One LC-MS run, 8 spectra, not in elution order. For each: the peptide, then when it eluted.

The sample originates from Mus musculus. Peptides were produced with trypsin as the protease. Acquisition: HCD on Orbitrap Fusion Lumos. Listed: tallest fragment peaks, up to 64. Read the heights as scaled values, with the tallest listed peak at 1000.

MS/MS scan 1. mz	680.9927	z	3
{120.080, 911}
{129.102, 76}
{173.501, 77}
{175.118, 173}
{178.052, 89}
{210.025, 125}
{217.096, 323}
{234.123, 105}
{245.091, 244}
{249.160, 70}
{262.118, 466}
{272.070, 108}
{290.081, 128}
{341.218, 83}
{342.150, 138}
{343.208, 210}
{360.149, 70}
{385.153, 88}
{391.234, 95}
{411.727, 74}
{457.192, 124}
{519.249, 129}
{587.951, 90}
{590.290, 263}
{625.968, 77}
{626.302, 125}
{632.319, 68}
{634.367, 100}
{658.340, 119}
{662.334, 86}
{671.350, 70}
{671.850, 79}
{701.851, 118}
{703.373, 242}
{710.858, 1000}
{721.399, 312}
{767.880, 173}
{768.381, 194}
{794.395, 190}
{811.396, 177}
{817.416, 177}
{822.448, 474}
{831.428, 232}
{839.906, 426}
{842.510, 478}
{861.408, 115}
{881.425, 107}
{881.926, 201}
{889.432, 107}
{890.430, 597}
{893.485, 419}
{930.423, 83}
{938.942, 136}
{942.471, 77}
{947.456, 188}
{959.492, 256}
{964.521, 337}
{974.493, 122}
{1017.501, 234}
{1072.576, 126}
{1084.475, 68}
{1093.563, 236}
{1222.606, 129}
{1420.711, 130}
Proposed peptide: FNTGSNPTEEAATSSRPFK
Confidence: 99%
Peak assignments: 391.234 = y3+, 634.367 = y5+, 721.399 = y6+, 822.448 = y7+, 411.727 = y7++, 893.485 = y8+, 964.521 = y9+, 1093.563 = y10+, 1222.606 = y11+, 662.334 = y12++, 1420.711 = y13+, 710.858 = y13++, 767.880 = y14++, 811.396 = y15++, 839.906 = y16++, 890.430 = y17++, 947.456 = y18++, 262.118 = b2+, 129.102 = y1-H2O+, 701.851 = y13-H2O++, 881.425 = y17-H2O++, 245.091 = b2-NH3+, 234.123 = a2+, 360.149 = int NTGS, 457.192 = int PTEE, 120.080 = immonium F, 768.381 = y14++ iso1, 881.926 = y17-H2O++ iso1
Elution time: 65.7 minutes

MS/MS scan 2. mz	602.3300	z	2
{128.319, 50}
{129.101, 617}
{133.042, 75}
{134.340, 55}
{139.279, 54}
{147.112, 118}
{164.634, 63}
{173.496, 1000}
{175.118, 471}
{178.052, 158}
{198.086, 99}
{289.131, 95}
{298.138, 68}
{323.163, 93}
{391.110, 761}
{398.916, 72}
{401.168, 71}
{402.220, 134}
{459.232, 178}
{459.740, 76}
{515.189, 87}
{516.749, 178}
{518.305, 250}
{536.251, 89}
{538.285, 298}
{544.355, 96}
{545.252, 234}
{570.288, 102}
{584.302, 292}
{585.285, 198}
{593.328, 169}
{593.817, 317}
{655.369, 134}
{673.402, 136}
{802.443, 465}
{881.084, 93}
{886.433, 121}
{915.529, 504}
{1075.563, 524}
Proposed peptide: KC(cam)LEELQKR
Confidence: 99%
Peak assignments: 175.118 = y1+, 544.355 = y4+, 673.402 = y5+, 802.443 = y6+, 915.529 = y7+, 1075.563 = y8+, 538.285 = y8++, 289.131 = b2+, 402.220 = b3+, 593.328 = prec-H2O++, 593.817 = prec-NH3++, 133.042 = immonium C(cam)
Elution time: 22.0 minutes

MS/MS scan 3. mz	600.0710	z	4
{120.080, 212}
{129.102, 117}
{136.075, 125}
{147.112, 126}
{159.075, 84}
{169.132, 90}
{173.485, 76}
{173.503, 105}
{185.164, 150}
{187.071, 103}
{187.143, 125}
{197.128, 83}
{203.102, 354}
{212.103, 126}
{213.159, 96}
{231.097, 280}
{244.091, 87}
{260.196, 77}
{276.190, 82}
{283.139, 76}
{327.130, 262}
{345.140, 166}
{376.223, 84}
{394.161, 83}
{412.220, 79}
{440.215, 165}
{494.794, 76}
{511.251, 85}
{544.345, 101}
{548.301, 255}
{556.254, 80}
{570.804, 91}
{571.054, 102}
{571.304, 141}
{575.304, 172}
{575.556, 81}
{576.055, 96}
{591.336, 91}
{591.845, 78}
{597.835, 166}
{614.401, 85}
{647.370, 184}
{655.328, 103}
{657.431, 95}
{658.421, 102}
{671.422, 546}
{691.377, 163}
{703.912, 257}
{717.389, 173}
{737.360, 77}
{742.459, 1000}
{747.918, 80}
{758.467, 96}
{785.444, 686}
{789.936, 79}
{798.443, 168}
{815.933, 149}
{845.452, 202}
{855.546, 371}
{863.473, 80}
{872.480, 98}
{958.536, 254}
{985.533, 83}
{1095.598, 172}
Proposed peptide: VPNAC(cam)LFTINKEDHTLGNIIK
Confidence: 99%
Peak assignments: 147.112 = y1+, 260.196 = y2+, 187.143 = y3++, 544.345 = y5+, 657.431 = y6+, 758.467 = y7+, 691.377 = y12++, 747.918 = y13++, 798.443 = y14++, 575.304 = y20++++, 197.128 = b2+, 655.328 = b6+, 129.102 = y1-H2O+, 789.936 = y14-NH3++, 863.473 = y15-NH3++, 169.132 = a2+, 120.080 = immonium F, 575.556 = y20++++ iso1
Probable co-eluting peptide: TEYLVVHLQGSLVEGR/3 at m/z 600.66, with 231.097 = b2+, 394.161 = b3+, 717.389 = y7+, 845.452 = y8+, 958.536 = y9+
Elution time: 122.0 minutes

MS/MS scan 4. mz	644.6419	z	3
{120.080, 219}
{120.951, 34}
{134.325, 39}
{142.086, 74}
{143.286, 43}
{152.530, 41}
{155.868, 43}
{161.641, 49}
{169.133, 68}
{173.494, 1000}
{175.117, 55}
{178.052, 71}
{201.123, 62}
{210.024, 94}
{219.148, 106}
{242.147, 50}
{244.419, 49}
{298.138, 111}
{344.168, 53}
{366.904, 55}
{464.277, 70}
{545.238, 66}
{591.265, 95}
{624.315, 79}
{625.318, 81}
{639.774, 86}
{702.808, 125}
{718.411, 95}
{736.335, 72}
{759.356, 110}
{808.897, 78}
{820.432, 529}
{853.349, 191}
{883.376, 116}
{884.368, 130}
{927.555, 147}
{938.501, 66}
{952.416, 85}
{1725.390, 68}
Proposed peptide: (ac)-VSSVLEVSHVFC(cam)C(cam)PNR
Confidence: 99%
Peak assignments: 175.117 = y1+, 853.349 = y6+, 952.416 = y7+, 545.238 = y8++, 702.808 = y11++, 759.356 = y12++, 808.897 = y13++, 142.086 = b1+, 298.138 = b3-H2O+, 201.123 = a2+, 120.080 = immonium F
Elution time: 162.6 minutes

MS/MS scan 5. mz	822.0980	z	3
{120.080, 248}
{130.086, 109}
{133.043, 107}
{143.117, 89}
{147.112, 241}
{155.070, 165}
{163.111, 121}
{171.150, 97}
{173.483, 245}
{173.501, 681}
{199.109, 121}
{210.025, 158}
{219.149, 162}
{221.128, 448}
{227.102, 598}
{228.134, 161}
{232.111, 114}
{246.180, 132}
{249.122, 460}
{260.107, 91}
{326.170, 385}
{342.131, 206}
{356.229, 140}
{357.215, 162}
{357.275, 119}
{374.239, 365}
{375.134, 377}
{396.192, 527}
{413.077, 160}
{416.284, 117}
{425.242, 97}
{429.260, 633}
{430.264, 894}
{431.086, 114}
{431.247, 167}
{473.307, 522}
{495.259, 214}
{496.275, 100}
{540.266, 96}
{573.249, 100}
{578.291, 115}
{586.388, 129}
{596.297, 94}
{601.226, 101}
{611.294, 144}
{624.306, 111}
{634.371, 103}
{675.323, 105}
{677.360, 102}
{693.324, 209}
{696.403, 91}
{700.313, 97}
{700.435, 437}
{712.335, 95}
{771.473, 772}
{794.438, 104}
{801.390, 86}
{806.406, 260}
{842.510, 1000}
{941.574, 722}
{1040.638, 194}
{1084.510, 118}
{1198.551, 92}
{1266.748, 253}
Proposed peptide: TFFVESIC(cam)VDPEVVAANIVQVK
Confidence: 99%
Peak assignments: 147.112 = y1+, 246.180 = y2+, 374.239 = y3+, 473.307 = y4+, 586.388 = y5+, 700.435 = y6+, 771.473 = y7+, 842.510 = y8+, 941.574 = y9+, 1040.638 = y10+, 1266.748 = y12+, 249.122 = b2+, 396.192 = b3+, 495.259 = b4+, 624.306 = b5+, 1198.551 = b10+, 130.086 = y1-NH3+, 356.229 = y3-H2O+, 357.215 = y3-NH3+, 693.324 = b6-H2O+, 806.406 = b7-H2O+, 221.128 = a2+, 199.109 = int PE-CO, 227.102 = int PE, 228.134 = int NI, 232.111 = int C(cam)V-CO, 260.107 = int C(cam)V, 326.170 = int PEV, 342.131 = int DPE, 375.134 = int C(cam)VD, 425.242 = int PEVV, 496.275 = int PEVVA, 120.080 = immonium F, 133.043 = immonium C(cam)
Elution time: 180.0 minutes

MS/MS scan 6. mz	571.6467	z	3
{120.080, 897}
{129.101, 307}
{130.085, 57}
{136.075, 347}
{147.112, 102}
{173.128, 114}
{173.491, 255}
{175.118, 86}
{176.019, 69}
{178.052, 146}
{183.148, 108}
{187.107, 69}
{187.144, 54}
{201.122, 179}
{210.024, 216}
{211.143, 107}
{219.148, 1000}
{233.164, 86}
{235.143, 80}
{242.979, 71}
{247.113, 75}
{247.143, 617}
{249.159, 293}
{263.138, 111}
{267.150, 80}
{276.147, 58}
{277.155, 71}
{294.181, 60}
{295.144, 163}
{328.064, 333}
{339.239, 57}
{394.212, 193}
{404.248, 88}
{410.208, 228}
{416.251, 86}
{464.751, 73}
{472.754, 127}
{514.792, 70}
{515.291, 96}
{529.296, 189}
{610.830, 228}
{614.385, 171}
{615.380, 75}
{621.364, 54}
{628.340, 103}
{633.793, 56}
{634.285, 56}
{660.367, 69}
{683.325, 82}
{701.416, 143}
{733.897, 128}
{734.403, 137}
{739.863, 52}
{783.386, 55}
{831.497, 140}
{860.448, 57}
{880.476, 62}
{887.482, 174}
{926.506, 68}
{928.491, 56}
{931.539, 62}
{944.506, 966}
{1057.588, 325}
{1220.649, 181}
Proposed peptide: VFFVYIGGESPLKEK
Confidence: 99%
Peak assignments: 147.112 = y1+, 404.248 = y3+, 614.385 = y5+, 701.416 = y6+, 887.482 = y8+, 944.506 = y9+, 472.754 = y9++, 1057.588 = y10+, 529.296 = y10++, 1220.649 = y11+, 610.830 = y11++, 660.367 = y12++, 733.897 = y13++, 247.143 = b2+, 394.212 = b3+, 129.101 = y1-H2O+, 130.085 = y1-NH3+, 219.148 = a2+, 183.148 = int PL-CO, 211.143 = int PL, 235.143 = int VY-CO, 249.159 = int YI-CO, 263.138 = int VY, 267.150 = int FF-CO, 277.155 = int YI, 295.144 = int FF, 339.239 = int PLK, 410.208 = int FVY, 120.080 = immonium F, 136.075 = immonium Y, 734.403 = y13++ iso1
Elution time: 132.4 minutes

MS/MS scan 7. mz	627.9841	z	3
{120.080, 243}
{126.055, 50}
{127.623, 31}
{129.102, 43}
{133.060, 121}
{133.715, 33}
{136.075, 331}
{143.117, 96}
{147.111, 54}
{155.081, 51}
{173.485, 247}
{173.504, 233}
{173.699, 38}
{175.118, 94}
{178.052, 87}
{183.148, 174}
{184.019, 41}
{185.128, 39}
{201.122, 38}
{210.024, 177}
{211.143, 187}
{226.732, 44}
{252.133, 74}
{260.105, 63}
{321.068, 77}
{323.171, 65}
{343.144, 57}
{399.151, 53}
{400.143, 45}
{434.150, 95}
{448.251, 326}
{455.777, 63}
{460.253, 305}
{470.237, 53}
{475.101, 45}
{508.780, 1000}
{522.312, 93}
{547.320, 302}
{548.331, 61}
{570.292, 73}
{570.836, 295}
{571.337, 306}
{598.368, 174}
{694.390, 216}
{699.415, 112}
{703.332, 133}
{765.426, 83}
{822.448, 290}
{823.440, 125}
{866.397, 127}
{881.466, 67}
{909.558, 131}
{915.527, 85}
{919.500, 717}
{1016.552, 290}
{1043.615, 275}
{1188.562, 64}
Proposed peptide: GLVC(cam)C(cam)LYPPGAFVSVSR
Confidence: 99%
Peak assignments: 175.118 = y1+, 448.251 = y4+, 547.320 = y5+, 694.390 = y6+, 765.426 = y7+, 822.448 = y8+, 919.500 = y9+, 460.253 = y9++, 1016.552 = y10+, 508.780 = y10++, 703.332 = b6+, 866.397 = b7+, 1188.562 = b11+, 143.117 = a2+, 155.081 = int PG, 252.133 = int PPG, 260.105 = int VC(cam), 321.068 = int C(cam)C(cam), 323.171 = int PPGA, 434.150 = int C(cam)C(cam)L, 470.237 = int PPGAF, 120.080 = immonium F, 136.075 = immonium Y
Elution time: 146.4 minutes

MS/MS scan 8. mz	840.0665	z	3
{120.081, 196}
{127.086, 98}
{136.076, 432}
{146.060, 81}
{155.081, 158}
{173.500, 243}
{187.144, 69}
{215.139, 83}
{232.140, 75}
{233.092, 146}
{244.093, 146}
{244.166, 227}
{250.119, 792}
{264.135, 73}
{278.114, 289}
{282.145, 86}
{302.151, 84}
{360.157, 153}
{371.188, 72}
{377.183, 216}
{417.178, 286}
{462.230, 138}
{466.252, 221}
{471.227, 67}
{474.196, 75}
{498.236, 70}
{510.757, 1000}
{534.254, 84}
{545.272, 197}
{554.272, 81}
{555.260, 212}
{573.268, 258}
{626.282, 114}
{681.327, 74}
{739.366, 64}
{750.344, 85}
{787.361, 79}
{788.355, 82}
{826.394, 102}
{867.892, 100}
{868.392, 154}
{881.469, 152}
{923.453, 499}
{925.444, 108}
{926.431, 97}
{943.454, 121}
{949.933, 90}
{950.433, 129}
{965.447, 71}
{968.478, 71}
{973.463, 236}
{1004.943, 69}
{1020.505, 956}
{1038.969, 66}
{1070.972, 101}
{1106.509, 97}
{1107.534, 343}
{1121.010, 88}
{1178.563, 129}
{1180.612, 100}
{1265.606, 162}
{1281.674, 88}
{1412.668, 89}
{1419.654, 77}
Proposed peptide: GPFDGVPTTAYFSASPPSLC(cam)PHGR
Confidence: 99%
Peak assignments: 232.140 = y2+, 466.252 = y4+, 626.282 = y5+, 739.366 = y6+, 826.394 = y7+, 923.453 = y8+, 462.230 = y8++, 1020.505 = y9+, 510.757 = y9++, 1107.534 = y10+, 554.272 = y10++, 1178.563 = y11+, 1265.606 = y12+, 1412.668 = y13+, 973.463 = y18++, 155.081 = b2+, 302.151 = b3+, 417.178 = b4+, 474.196 = b5+, 573.268 = b6+, 943.454 = b10+, 1106.509 = b11+, 545.272 = y10-H2O++, 555.260 = b6-H2O+, 925.444 = b10-H2O+, 127.086 = a2+, 264.135 = int SPP-H2O, 282.145 = int SPP, 360.157 = int PFD, 534.254 = int PTTAY, 681.327 = int PTTAYF, 120.081 = immonium F, 136.076 = immonium Y
Elution time: 138.0 minutes